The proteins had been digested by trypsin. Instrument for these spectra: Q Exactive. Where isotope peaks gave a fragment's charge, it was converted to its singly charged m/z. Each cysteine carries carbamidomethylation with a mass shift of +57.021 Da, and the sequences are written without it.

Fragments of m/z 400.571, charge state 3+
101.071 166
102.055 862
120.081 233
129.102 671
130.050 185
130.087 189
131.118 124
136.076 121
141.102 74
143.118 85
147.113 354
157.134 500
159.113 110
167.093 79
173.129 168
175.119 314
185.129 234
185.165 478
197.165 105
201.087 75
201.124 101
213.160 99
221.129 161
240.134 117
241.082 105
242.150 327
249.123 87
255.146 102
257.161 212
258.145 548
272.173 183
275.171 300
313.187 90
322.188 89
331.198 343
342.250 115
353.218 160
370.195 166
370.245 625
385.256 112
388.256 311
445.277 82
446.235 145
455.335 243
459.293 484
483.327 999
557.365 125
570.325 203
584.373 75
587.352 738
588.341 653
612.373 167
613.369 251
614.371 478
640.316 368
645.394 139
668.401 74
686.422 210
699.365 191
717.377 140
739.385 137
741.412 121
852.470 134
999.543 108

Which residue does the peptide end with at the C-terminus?
K, that is, lysine.

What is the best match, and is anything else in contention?
LAVETINAIAGK (99%)

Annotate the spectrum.
102.055 immonium E, 129.102 y1-H2O, 130.087 y1-NH3, 147.113 y1, 157.134 a2, 185.129 b2, 242.150 IAG internal, 257.161 y3-H2O, 258.145 y3-NH3, 275.171 y3, 313.187 AIAG internal, 370.245 y4-H2O, 388.256 y4, 459.293 y5, 686.422 y7, 741.412 b7

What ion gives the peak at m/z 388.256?
The signal at m/z 388.256 corresponds to y4, namely the last 4 residues (IAGK), charge 1+.

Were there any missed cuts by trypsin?
No missed cleavages.

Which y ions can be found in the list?
y1, y3, y4, y5 and y7.